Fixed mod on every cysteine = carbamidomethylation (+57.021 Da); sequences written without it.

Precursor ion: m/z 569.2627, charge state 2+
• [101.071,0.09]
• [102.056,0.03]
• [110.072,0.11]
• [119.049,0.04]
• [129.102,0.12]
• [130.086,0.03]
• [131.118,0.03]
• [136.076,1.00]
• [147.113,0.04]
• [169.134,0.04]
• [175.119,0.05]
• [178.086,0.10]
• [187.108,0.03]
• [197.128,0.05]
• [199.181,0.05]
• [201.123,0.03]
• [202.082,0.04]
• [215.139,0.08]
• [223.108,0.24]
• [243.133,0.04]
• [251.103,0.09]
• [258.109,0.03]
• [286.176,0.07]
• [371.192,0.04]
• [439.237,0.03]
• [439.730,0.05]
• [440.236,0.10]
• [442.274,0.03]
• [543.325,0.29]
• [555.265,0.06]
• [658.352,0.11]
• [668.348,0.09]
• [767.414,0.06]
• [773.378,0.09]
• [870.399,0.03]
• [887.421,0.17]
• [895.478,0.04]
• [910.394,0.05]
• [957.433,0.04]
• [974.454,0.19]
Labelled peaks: 286.18 -> y_3 +PVA | 442.27 -> y_4 +R | 543.33 -> y_5 +T | 658.35 -> y_6 +D | 773.38 -> y_7 +D | 887.42 -> y_8 +N | 974.45 -> y_9 +S | 251.10 -> b_2 +YS | 870.40 -> y_8-NH3 | 957.43 -> y_9-NH3 | 223.11 -> a_2 | 169.13 -> PV-CO internal | 197.13 -> PV internal | 202.08 -> SN internal | 136.08 -> Imm-Y
Top hit: YSNDDTRPVA (confidence 99%)
PTMs: none | Chemical formula: C47H72N14O19 | Theoretical neutral mass: 1136.5098 Da | Precursor error: +0.9 ppm | Share of listed intensity explained: 64% | Species: Saccharomyces cerevisiae | Order not shown by the fragments: P8-A10

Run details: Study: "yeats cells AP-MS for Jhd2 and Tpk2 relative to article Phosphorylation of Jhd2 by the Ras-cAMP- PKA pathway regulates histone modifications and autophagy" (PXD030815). Derived from Saccharomyces cerevisiae. Sample conditions: material: affinity-purified protein complexes from cell lysate; medium: YPD rich medium; time: grown to OD600 1.0; extract: anti-FLAG or IgG bead affinity purification, on-bead trypsin digest. Enzymatic digestion was performed using trypsin. Instrument: Q Exactive HF, HCD.